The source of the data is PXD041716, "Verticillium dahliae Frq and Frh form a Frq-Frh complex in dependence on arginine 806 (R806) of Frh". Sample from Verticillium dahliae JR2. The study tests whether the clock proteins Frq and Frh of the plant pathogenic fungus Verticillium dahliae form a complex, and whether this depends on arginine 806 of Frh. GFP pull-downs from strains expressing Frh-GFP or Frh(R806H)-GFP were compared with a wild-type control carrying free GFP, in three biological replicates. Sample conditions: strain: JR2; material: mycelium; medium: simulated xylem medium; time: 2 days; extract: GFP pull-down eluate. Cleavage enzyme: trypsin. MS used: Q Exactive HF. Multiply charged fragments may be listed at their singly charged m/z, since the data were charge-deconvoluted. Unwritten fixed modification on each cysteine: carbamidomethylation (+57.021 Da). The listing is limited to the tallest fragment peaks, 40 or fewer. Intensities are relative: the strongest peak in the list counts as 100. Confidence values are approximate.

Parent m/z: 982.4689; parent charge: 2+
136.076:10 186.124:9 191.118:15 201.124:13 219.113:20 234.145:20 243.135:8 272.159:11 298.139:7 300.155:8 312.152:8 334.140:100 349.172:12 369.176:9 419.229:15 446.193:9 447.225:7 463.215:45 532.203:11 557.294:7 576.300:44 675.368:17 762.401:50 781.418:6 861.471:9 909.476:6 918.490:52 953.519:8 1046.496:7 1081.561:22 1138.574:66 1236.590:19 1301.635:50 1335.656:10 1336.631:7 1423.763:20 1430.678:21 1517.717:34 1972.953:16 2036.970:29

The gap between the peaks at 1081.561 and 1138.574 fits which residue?
They sit 57.013 apart, and that matches glycine (G) (residue mass 57.021).

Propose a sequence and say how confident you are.
1) FADLSEYGYGVSVINDSK (0.99)

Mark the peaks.
y2 (234.145), y3 (349.172), y4 (463.215), y5 (576.300), y6 (675.368), y7 (762.401), y8 (861.471), y9 (918.490), y10 (1081.561), y11 (1138.574), y12 (1301.635), y13 (1430.678), y14 (1517.717), b2 (219.113), b3 (334.140), b4 (447.225), y4-NH3 (446.193), a2 (191.118), a4 (419.229), int LS (201.124), int ADL (300.155), immonium Y (136.076)

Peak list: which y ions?
y2, y3, y4, y5, y6, y7, y8, y9, y10, y11, y12, y13 and y14.

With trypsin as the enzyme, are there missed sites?
Count: 0.

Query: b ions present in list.
b2, b3 and b4.